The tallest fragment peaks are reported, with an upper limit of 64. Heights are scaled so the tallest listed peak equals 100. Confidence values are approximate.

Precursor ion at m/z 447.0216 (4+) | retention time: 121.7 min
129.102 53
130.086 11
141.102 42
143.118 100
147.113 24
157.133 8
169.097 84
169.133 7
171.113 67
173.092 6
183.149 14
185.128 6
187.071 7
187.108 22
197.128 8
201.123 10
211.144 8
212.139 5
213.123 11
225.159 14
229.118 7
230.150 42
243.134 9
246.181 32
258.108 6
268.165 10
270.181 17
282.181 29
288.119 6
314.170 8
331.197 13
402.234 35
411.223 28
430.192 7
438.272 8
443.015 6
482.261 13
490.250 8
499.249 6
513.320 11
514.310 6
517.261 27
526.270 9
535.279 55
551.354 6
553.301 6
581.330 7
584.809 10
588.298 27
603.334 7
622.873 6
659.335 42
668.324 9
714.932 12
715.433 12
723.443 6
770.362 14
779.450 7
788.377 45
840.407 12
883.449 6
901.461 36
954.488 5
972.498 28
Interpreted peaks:
y1-H2O: 129.102
y1-NH3: 130.086
y1: 147.113
b2-NH3: 211.144
y2: 246.181
b4-NH3: 411.223
y4: 490.250
y5: 603.334
y10^2: 622.873
y12^2: 714.932
y12^2 isotope: 715.433
y13^2: 779.450
Candidate: KVEAIIRPFKLDEVK
Est. probability: 0.90
Close rivals: n/a
Mods: none | Chemical formula: C83H141N21O22 | Cleavages seen: 7 of 14 | Measured neutral mass: 1784.057 Da

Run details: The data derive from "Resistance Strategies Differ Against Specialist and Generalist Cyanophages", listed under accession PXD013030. Sample conditions: organism: Synechococcus; treatment: cyanophage infection. The proteins were cleaved with trypsin. The mass spectrometer used was Q Exactive, with HCD as the fragmentation method.